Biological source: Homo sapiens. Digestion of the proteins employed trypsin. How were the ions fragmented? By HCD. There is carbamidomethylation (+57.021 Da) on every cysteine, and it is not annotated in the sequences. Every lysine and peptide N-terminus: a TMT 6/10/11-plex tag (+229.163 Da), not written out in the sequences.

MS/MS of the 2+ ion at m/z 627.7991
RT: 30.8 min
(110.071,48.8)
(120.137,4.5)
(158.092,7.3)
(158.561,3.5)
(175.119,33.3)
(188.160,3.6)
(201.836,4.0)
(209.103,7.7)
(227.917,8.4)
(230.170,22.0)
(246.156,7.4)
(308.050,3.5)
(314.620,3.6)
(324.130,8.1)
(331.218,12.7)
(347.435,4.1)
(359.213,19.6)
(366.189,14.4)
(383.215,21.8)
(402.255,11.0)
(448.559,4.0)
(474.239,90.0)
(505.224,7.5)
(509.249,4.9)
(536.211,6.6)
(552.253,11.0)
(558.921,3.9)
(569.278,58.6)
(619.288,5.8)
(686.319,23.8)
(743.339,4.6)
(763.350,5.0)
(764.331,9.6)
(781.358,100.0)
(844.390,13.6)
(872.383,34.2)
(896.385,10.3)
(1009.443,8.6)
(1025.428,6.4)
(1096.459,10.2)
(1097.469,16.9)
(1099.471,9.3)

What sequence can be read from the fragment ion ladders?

For precursor m/z 627.7991 and charge 2+: neutral mass 1253.584 Da.

y ladder, read from the C-terminal end, beginning with water plus a proton (19.018):
y1 175.119: +156.101 = R
y2 246.156: +71.037 = A
y3 383.215: +137.059 = H
y? 569.278: +186.063 = perhaps W, or A + D, or E + G (order unknown)
y? 781.358: +212.080 = perhaps D + P (order unknown)
y? 896.385: +115.027 = D
From the final y ion to the whole peptide (MH+): 358.21 = E with the terminal +229.16

From the N-terminus, the b series, with one proton (1.007) as its origin:
b1 359.213: +358.206 = E with the terminal +229.16
b2 474.239: +115.026 = D
b4 686.319: +212.080 = perhaps D + P (order unknown)
b5 743.339: +57.020 = G
b6 872.383: +129.044 = E
b7 1009.443: +137.060 = H
Interval from the last b ion to the full peptide (MH+ less H2O): 227.14 = perhaps A + R, or L/I + N, or Q + V (order unknown)

From these steps alone: ED[gap 212.080]GEHAR.

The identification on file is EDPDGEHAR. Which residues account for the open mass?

- PD: calculated 212.080, observed 212.080
Whole peptide: calculated 1253.584 Da, measured 1253.584.

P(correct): 0.99
Fragment annotation:
110.071,immonium H
158.092,y1-17
175.119,y1
209.103,internal HA
230.170,intact tag
246.156,y2
324.130,internal GEH
331.218,a1
359.213,b1
366.189,y3-17
383.215,y3
474.239,b2
505.224,b7(2+)
536.211,internal PDGEH
552.253,y5-17
569.278,y5
619.288,precursor-17(2+)
686.319,b4
743.339,b5
763.350,y7-18
764.331,y7-17
781.358,y7
844.390,a6
872.383,b6
896.385,y8
1009.443,b7